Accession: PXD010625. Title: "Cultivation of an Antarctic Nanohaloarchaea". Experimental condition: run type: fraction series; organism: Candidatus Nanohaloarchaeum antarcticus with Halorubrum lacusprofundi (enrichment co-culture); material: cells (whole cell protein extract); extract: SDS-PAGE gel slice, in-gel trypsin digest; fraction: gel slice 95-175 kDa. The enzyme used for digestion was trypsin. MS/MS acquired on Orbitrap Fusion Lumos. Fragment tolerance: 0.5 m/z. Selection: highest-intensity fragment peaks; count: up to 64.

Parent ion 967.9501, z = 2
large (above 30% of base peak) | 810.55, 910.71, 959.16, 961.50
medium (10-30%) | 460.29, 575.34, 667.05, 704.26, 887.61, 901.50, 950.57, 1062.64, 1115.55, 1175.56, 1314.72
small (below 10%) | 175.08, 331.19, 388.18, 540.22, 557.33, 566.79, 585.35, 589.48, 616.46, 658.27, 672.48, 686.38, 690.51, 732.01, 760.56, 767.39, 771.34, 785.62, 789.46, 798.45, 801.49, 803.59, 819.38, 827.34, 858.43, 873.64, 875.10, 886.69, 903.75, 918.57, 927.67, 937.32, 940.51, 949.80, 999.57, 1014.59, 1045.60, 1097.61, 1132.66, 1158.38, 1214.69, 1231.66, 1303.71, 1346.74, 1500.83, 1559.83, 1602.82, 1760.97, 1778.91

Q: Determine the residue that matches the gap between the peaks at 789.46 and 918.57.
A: The residue mass of glutamate (E) is 129.04, which matches the gap of 129.11.

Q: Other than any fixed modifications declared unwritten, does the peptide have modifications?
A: Negative.

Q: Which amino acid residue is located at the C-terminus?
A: That is arginine (R).

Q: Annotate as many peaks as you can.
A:
* 175.08 = y1
* 331.19 = y2
* 460.29 = y3
* 557.33 = y4-H2O
* 566.79 = y9(2+)
* 575.34 = y4
* 585.35 = b6-H2O
* 616.46 = y10(2+)
* 667.05 = y11(2+)
* 672.48 = y5-H2O
* 686.38 = b7-H2O
* 690.51 = y5
* 704.26 = b7
* 771.34 = y6-H2O
* 789.46 = y6
* 801.49 = y14-H2O(2+)
* 803.59 = b8
* 810.55 = y14(2+)
* 875.10 = y15(2+)
* 901.50 = y7-NH3 or y16-H2O(2+)
* 910.71 = y16(2+)
* 918.57 = y7
* 959.16 = prec-H2O(2+)
* 999.57 = b10-H2O
* 1014.59 = y8-NH3
* 1115.55 = y9-NH3
* 1132.66 = y9
* 1214.69 = y10-NH3
* 1231.66 = y10
* 1314.72 = y11-H2O
* 1500.83 = y13-H2O
* 1602.82 = y14-NH3
* 1760.97 = b16

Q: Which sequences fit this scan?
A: DAETGETVTLEVDDERR (confidence 99%)